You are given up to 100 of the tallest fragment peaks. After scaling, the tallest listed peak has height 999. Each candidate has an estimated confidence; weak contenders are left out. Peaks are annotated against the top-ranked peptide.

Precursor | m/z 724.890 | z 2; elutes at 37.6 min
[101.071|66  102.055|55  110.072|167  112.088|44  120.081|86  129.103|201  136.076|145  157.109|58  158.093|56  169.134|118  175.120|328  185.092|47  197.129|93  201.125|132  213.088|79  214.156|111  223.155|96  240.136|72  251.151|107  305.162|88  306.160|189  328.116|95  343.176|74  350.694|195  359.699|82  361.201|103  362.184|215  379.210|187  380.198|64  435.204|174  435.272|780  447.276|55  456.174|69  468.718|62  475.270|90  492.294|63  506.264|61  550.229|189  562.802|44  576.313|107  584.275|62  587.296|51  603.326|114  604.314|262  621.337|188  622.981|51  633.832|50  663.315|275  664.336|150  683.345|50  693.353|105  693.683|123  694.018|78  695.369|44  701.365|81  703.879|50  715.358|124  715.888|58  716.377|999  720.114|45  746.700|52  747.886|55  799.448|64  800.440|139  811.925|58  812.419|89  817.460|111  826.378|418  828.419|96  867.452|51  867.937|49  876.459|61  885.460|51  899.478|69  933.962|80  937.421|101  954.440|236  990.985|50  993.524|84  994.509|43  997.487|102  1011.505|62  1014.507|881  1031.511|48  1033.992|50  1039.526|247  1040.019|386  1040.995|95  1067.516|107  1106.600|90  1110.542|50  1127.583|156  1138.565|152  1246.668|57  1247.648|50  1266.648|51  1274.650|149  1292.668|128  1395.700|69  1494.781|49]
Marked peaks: y1 175.120, y3 435.272, y5 621.337, y8 993.524, y9 1106.600, y11 1292.668, b3 343.176, b5 587.296, b6 715.358, b8 899.478, b9 1014.507, b10 1127.583, b11 1274.650, y1-H2O 157.109, y1-NH3 158.093, y2-NH3 305.162, y5-H2O 603.326, y5-NH3 604.314, b9-NH3 997.487, a11 1246.668, precursor-H2O++ 715.888, precursor-NH3++ 716.377, immonium Q 101.071, immonium E 102.055, immonium R-NH3 112.088, immonium F 120.081
Best hit: RGEIMQIADIFR
Confidence: 99%
Theoretical neutral mass: 1447.7606 Da | Observed mass: 1447.765 Da | Stretches of unproven order: G2-E3

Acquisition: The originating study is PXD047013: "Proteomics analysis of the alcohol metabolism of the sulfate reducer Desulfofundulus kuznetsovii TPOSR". Species of origin: Desulfofundulus sp. TPOSR. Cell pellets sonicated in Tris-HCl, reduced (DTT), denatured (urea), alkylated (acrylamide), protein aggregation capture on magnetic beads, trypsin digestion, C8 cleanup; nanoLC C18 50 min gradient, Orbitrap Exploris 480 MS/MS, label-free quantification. The sample: strain: TPOSR (DSM 110707); genome: GCF_011393055.1; material: cells; treatment: lactate (20 mM) as electron donor; time: mid-exponential phase. Digestion enzyme: trypsin. MS instrument: Orbitrap Exploris 480 | fragmentation: HCD.